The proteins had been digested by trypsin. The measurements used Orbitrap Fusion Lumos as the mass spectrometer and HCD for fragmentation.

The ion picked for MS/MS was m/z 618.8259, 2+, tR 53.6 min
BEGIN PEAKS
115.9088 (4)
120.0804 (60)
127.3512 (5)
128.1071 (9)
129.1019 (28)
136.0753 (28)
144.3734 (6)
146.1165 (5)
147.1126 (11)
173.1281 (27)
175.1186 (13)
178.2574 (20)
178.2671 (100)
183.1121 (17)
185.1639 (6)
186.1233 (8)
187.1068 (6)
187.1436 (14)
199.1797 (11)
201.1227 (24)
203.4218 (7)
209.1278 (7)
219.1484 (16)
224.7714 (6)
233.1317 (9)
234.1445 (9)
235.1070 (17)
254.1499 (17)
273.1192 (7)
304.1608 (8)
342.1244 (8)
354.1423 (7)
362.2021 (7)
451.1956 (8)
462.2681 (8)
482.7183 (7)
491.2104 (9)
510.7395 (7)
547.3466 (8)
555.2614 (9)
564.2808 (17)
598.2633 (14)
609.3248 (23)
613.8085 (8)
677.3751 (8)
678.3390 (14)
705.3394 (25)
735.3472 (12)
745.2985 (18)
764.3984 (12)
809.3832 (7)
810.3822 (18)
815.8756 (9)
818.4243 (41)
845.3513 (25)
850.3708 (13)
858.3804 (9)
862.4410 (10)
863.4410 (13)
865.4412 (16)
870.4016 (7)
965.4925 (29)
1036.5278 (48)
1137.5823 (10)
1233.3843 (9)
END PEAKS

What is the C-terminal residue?
Residue: lysine (K).

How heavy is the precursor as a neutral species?
It comes to 1235.637 Da, via (m/z − 1.00728) × 2.

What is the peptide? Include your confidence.
VTAFLDDLSQK (99%)

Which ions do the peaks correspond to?
y1: 147.1126
y3: 362.2021
y6: 705.3394
y7: 818.4243
y8: 965.4925
y9: 1036.5278
y10: 1137.5823
b2: 201.1227
y1-H2O: 129.1019
b2-H2O: 183.1121
b3-H2O: 254.1499
a2: 173.1281
int. FLDD: 491.2104
F immonium: 120.0804

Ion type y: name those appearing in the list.
y1, y3, y6, y7, y8, y9 and y10.

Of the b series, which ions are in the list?
b2.

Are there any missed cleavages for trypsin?
Zero missed sites.

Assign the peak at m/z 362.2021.
The peak at m/z 362.2021 is assigned to y3, which represents the last 3 residues (SQK), charge 1+.